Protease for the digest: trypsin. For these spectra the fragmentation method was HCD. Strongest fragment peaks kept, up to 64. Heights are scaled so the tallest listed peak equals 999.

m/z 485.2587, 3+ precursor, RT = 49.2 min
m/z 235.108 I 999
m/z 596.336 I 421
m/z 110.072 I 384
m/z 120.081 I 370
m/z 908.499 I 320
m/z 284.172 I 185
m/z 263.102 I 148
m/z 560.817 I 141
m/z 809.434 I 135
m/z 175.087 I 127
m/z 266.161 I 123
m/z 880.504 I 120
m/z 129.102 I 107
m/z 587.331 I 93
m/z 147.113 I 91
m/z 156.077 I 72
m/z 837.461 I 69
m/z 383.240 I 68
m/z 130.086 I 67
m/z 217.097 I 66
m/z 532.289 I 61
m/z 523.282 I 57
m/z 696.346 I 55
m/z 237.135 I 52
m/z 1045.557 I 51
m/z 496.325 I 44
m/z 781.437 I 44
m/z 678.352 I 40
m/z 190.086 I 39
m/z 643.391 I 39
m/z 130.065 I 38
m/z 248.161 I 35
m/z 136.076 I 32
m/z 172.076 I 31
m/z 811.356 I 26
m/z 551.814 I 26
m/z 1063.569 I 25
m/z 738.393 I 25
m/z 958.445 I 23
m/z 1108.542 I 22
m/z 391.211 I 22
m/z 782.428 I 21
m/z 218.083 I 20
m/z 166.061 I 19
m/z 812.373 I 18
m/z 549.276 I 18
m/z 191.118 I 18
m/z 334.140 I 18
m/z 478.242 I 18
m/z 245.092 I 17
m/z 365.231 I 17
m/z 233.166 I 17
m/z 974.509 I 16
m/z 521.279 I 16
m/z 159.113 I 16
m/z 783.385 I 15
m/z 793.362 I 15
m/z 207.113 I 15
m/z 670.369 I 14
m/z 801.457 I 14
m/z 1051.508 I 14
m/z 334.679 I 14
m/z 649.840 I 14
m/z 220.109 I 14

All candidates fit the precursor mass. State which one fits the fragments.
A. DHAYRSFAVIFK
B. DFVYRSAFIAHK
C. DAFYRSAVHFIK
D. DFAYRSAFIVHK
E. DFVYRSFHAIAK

D, namely DFAYRSAFIVHK.

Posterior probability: 99%
Peak labels: immonium H = 110.072, immonium F = 120.081, y1-H2O = 129.102, y1-NH3 = 130.086, immonium Y = 136.076, y1 = 147.113, a2 = 235.108, int VH = 237.135, b2-H2O = 245.092, b2 = 263.102, y2-H2O = 266.161, y2 = 284.172, b3 = 334.140, y3-H2O = 365.231, y3 = 383.240, int AYR = 391.211, int AYRS = 478.242, y4 = 496.325, y9-H2O²⁺ = 551.814, y9²⁺ = 560.817, y10-H2O²⁺ = 587.331, y10²⁺ = 596.336, y5 = 643.391, b7-H2O = 793.362, y7 = 801.457, b8 = 958.445